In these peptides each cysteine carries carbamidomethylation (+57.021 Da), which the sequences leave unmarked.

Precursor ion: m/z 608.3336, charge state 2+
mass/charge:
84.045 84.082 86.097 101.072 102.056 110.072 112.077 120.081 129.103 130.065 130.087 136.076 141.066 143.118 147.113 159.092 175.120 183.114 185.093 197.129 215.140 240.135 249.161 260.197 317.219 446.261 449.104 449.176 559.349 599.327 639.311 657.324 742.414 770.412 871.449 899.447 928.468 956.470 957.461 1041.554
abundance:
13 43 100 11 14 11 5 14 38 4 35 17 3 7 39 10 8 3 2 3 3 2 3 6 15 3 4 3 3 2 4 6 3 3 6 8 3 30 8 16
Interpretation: [Acetyl]-RDELTLEGIK (confidence 65%)
Precursor neutral mass: 1214.653 Da
Fragment annotation:
84.045,imm. E-H2O
84.082,imm. K-NH3
86.097,imm. L/I
102.056,imm. E
129.103,y1-H2O
130.087,y1-NH3
147.113,y1
197.129,internal LT-H2O
215.140,internal LT
260.197,y2
317.219,y3
446.261,y4
559.349,y5
599.327,p-H2O 2+
639.311,b5-H2O
657.324,b5
742.414,a6
770.412,b6
871.449,a7
899.447,b7
956.470,b8

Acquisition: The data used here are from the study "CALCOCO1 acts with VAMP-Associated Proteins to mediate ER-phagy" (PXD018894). The specimen is from Homo sapiens. Recorded for this sample: strain: Flp-In T-REx HEK293; material: cell lysate; genotype: stable expression of EGFP-CALCOCO1; treatment: bait: EGFP-CALCOCO1; extract: GFP immunoprecipitate. Digestion protease: trypsin. Instrument and fragmentation method: Q Exactive, HCD.